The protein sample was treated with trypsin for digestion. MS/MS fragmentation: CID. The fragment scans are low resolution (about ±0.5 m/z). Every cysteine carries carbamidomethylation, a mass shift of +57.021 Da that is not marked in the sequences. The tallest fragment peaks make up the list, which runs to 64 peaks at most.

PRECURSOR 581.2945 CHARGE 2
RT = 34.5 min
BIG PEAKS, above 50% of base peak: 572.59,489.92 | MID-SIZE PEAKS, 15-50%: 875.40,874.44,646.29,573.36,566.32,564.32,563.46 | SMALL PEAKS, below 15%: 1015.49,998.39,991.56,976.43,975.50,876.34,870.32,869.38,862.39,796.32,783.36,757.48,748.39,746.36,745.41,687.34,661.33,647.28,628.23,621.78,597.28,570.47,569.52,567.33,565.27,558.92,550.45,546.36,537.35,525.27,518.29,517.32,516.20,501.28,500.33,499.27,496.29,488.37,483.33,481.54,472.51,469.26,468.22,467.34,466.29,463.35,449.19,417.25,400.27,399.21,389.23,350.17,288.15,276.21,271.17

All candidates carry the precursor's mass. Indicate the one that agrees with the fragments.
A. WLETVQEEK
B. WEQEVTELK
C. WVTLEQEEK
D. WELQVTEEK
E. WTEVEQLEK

Option: E; peptide: WTEVEQLEK. The number of matched b and y ions is 6 for A, 6 for B, 7 for C, 5 for D and 12 for E.

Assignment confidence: 99%
Fragment assignments: 572.59 [parent-H2O++]; 874.44 [y7]; 875.40 [y7 M+1]; 646.29 [y5]; 745.41 [y6]; 517.32 [y4]; 288.15 [b2]; 975.50 [y8]; 499.27 [y4-H2O]; 746.36 [y6 M+1]; 647.28 [y5 M+1]; 399.21 [b3-H2O]; 869.38 [b7-NH3]; 417.25 [b3]; 516.20 [b4]; 518.29 [y4 M+1]; 976.43 [y8 M+1]; 276.21 [y2]; 998.39 [b8-NH3]; 1015.49 [b8]; 870.32 [b7-NH3 M+1]